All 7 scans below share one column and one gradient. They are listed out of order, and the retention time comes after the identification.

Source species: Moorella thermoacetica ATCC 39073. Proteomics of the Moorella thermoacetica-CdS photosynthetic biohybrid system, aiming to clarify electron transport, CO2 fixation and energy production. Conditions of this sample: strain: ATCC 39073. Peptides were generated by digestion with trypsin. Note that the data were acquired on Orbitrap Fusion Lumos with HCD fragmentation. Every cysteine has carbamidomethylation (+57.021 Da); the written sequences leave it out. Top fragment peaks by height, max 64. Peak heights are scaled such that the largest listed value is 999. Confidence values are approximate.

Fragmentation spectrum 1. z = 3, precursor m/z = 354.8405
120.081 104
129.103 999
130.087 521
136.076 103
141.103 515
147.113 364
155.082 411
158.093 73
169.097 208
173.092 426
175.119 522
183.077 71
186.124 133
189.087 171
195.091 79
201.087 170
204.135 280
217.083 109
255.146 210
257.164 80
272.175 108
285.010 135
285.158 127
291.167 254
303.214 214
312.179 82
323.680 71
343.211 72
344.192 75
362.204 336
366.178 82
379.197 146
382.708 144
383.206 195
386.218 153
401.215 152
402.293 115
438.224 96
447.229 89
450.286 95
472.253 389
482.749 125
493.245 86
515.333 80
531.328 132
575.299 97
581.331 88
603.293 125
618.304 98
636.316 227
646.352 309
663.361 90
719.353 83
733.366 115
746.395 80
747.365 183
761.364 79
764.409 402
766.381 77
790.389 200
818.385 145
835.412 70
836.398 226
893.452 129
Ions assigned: y1 at 175.119; y2 at 303.214; y4 at 531.328; y5 at 646.352; y5^2 at 323.680; b2 at 201.087; y1-NH3 at 158.093; y4-H2O^2 at 257.164; y6-H2O^2 at 379.197; b2-H2O at 183.077; a2 at 173.092
Peptide call: EASEDEVKR
Estimated probability: 0.99
tR = 10.6 min

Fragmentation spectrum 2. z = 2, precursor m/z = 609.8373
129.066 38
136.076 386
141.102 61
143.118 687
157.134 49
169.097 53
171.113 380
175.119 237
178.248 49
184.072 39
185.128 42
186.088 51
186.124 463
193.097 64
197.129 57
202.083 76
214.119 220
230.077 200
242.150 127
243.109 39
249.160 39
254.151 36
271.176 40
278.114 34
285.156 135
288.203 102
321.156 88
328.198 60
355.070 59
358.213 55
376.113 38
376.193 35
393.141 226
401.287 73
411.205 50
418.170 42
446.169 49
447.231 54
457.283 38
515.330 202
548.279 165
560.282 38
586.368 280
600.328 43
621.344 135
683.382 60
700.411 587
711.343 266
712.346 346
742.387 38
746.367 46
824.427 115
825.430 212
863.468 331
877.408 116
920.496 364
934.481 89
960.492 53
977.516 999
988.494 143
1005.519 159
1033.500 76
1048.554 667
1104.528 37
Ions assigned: y1 at 175.119; y2 at 288.203; y3 at 401.287; y4 at 515.330; y5 at 586.368; y6 at 700.411; y7 at 863.468; y8 at 920.496; y9 at 977.516; y10 at 1048.554; b2 at 171.113; b3 at 242.150; y2-NH3 at 271.176; y6-NH3 at 683.382; y9-NH3 at 960.492; a2 at 143.118; internal AG at 129.066; internal LA-CO at 157.134; internal LA at 185.128; internal NA at 186.088; internal YN at 278.114; Imm-Y at 136.076
Peptide call: GLAGGYNANLIR
Estimated probability: 0.90
tR = 51.2 min

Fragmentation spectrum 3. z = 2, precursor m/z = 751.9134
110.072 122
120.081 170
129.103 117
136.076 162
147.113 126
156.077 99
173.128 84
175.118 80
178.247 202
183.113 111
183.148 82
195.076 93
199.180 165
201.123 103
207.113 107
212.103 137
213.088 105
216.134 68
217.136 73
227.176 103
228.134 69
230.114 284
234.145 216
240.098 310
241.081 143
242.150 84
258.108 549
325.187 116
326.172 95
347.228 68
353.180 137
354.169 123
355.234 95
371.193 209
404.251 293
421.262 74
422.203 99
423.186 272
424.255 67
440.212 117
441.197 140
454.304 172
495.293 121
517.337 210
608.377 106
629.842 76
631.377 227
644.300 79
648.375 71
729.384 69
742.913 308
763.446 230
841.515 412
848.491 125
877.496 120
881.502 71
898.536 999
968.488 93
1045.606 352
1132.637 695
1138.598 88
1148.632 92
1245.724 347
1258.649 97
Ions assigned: y1 at 147.113; y2 at 234.145; y3 at 347.228; y4 at 404.251; y5 at 517.337; y6 at 631.377; y8 at 841.515; y8^2 at 421.262; y9 at 898.536; y10 at 1045.606; y11 at 1132.637; y12 at 1245.724; b2 at 258.108; b3 at 371.193; y1-H2O at 129.103; y2-H2O at 216.134; y9-NH3 at 881.502; b2-H2O at 240.098; b2-NH3 at 241.081; b3-H2O at 353.180; b3-NH3 at 354.169; b4-H2O at 440.212; b4-NH3 at 441.197; b6-H2O at 644.300; b9-H2O at 968.488; b11-H2O at 1138.598; a2 at 230.114; precursor-H2O^2 at 742.913; internal IS-CO at 173.128; internal IS-H2O at 183.113; internal IS at 201.123; internal LN at 228.134; internal PLN at 325.187; internal PLNLG at 495.293; internal PLNLGL at 608.377; Imm-F at 120.081
Peptide call: QEISFGPLNLGLSK
Estimated probability: 0.99
tR = 97.6 min

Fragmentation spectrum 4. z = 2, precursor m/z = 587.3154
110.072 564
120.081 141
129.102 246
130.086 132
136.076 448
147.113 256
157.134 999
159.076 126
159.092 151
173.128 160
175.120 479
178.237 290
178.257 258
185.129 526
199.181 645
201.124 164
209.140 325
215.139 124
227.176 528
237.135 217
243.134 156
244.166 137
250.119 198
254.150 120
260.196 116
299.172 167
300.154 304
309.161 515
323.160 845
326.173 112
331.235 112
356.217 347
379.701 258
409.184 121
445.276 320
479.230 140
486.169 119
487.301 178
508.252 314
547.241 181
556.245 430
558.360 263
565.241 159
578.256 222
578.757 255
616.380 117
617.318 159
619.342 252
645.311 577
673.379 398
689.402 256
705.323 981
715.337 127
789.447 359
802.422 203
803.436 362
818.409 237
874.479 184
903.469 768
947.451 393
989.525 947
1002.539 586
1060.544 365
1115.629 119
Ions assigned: y1 at 147.113; y5 at 479.230; y7 at 705.323; y8 at 818.409; y9 at 947.451; y10 at 1060.544; b2 at 227.176; b3 at 356.217; y1-H2O at 129.102; y1-NH3 at 130.086; a2 at 199.181
Peptide call: LLELPEGSMGK
Estimated probability: 0.99
Likely interfering peptide: HVVDGHIVTEWVVNR (3+), giving y1 at 175.120; b2 at 237.135; y4 at 487.301; b5 at 508.252; b6 at 645.311; y5 at 673.379; y6 at 802.422; y7 at 903.469; y8 at 1002.539; y9 at 1115.629
tR = 59.7 min

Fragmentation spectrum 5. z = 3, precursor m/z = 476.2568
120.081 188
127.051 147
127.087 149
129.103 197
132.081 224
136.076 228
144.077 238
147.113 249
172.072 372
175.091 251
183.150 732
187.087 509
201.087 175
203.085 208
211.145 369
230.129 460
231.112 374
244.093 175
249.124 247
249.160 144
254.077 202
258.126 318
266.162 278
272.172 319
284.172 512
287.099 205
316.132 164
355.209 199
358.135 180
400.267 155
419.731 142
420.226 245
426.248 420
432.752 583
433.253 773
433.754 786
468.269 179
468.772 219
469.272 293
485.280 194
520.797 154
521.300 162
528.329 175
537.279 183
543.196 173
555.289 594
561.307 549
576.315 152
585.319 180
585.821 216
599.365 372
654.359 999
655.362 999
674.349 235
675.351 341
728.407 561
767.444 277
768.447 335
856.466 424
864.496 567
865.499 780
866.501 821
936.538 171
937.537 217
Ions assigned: y2 at 272.172; y3 at 400.267; y4 at 528.329; y5 at 599.365; y6 at 728.407; y7 at 856.466; y8^2 at 485.280; y9^2 at 520.797; y10^2 at 585.319; b2 at 258.126; y7-H2O^2 at 419.731; y7-NH3^2 at 420.226; y10-H2O^2 at 576.315; a2 at 230.129; y9^2 isotope at 521.300; y10^2 isotope at 585.821
Peptide call: AWEALQEAQKPR
Estimated probability: 0.90
tR = 35.4 min

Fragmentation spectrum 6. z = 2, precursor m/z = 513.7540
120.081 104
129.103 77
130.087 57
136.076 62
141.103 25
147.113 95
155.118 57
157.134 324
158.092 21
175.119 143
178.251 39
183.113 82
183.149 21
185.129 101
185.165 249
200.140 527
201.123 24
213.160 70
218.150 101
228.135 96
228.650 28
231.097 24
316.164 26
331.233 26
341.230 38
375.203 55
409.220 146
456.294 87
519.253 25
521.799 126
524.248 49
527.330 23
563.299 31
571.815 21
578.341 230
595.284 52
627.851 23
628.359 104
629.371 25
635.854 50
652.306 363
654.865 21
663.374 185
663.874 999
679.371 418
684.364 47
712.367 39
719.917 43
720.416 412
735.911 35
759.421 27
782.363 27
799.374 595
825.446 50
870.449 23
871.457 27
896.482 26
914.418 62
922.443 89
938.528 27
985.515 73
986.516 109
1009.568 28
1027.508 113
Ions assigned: y1 at 175.119; y3 at 409.220; y4 at 524.248; y5 at 595.284; y6 at 652.306; y7 at 799.374; b2 at 228.135; b3 at 375.203; y1-NH3 at 158.092; a2 at 200.140; Imm-F at 120.081; Imm-Y at 136.076
Peptide call: NLFGADAYR
Estimated probability: 0.99
Likely interfering peptide: VLALRPEMTAPIAR (3+), giving b2 at 213.160; y4 at 456.294; y5 at 527.330; y7 at 759.421; y9 at 985.515
tR = 53.8 min

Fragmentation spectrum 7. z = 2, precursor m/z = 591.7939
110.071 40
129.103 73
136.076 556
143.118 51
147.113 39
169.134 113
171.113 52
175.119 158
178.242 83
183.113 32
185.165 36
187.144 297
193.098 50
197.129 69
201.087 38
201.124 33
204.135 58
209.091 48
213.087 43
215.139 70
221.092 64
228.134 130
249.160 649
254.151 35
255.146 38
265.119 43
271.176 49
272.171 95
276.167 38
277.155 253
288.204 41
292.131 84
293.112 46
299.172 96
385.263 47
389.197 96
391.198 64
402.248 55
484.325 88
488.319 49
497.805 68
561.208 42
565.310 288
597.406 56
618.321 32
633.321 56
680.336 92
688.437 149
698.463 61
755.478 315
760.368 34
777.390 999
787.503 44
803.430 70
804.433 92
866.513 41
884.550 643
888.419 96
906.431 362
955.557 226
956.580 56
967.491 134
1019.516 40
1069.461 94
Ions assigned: y1 at 175.119; y2 at 288.204; y3 at 402.248; y4 at 565.310; y5 at 680.336; y6 at 777.390; y6^2 at 389.197; y7 at 906.431; b2 at 277.155; y2-NH3 at 271.176; y6-NH3 at 760.368; y7-H2O at 888.419; a2 at 249.160; internal PD at 213.087; internal YE-CO at 265.119; internal YE at 293.112; internal YNL at 391.198; Imm-Y at 136.076
Peptide call: LYEPDYNLR
Estimated probability: 0.99
Likely interfering peptide: AGVAEGTIVIPR (2+), giving b3 at 228.134; y2 at 272.171; b4 at 299.172; y4 at 484.325; y5 at 597.406; y7 at 755.478; y9 at 955.557
tR = 51.6 min